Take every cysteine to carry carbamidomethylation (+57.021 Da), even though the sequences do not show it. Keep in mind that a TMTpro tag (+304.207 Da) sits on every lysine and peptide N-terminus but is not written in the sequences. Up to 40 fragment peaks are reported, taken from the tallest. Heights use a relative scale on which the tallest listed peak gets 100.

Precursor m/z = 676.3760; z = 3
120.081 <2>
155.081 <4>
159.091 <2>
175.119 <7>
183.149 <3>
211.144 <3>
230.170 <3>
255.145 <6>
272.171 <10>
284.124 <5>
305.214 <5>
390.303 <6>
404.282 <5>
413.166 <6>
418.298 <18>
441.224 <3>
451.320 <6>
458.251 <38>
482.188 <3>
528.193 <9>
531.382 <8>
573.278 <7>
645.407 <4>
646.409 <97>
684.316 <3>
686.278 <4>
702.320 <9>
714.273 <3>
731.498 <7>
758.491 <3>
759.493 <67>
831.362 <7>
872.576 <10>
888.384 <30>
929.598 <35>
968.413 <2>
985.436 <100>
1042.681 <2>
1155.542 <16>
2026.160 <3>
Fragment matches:
m/z 155.081: internal-PG
m/z 159.091: immonium W
m/z 175.119: y(1)
m/z 183.149: internal-LP-28
m/z 211.144: internal-LP
m/z 255.145: y(2)-17
m/z 272.171: y(2)
m/z 284.124: internal-PGE
m/z 305.214: whole tag
m/z 390.303: a(1)
m/z 413.166: internal-PGEE
m/z 418.298: b(1)
m/z 441.224: y(3)-17
m/z 458.251: y(3)
m/z 528.193: internal-PGEED
m/z 531.382: b(2)
m/z 573.278: y(4)
m/z 646.409: b(3)
m/z 702.320: y(5)
m/z 714.273: internal-PGEEDW
m/z 731.498: a(4)
m/z 759.493: b(4)
m/z 831.362: y(6)
m/z 872.576: b(5)
m/z 888.384: y(7)
m/z 929.598: b(6)
m/z 968.413: y(8)-17
m/z 985.436: y(8)
m/z 1042.681: b(7)
m/z 1155.542: y(10)
Rank 1: ILDIIGLPGEEDWPR
ID confidence: firm, 99%
Modifications: only the fixed ones | Elemental formula: C87[13C]7H148N20[15N]2O27 | Calculated mass: 2026.1060 Da | Intensity explained: 93% | Bonds covered: 14 of 14 | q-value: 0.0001 | Protein: Cyclin-dependent kinase 6 (Cdk6, Q64261) | Residues: 231-245 | Taxon: Mus musculus | Order taken from the database: none

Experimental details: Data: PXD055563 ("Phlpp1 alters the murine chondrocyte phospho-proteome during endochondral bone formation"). The sample was sourced from Mus musculus. The sample: material: chondrocytes; extract: total protein (unenriched); fraction: 10. Peptides were produced with trypsin as the protease. Recorded on Orbitrap Fusion Lumos.